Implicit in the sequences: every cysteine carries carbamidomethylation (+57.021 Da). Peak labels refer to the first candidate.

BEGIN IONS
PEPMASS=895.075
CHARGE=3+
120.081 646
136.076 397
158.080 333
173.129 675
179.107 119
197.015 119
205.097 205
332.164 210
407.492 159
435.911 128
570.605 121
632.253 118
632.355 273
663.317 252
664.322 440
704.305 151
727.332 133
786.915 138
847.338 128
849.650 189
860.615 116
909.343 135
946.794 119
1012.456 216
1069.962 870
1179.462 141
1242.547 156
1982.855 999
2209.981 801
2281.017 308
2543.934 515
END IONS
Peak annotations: 136.076 (imm Y), 173.129 (a2), 332.164 (b3), 663.317 (y5), 1982.855 (y17), 2209.981 (y20), 2281.017 (y21)
Matches:
#1 SIMAAAGVPVVEGYHGEDQSDQCLK plus a sodium ion in place of a proton (+21.982 Da), site not determined - tentative
Measured neutral mass: 2682.203 Da

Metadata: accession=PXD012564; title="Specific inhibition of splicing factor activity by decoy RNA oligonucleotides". Sample species: Homo sapiens. The sample: strain: HEK293; material: nuclear extract; extract: biotinylated RNA oligonucleotide pull-down. Proteolytic enzyme: trypsin. Instrument | Q Exactive. Multiply charged fragments may be listed at their singly charged m/z, since the data were charge-deconvoluted.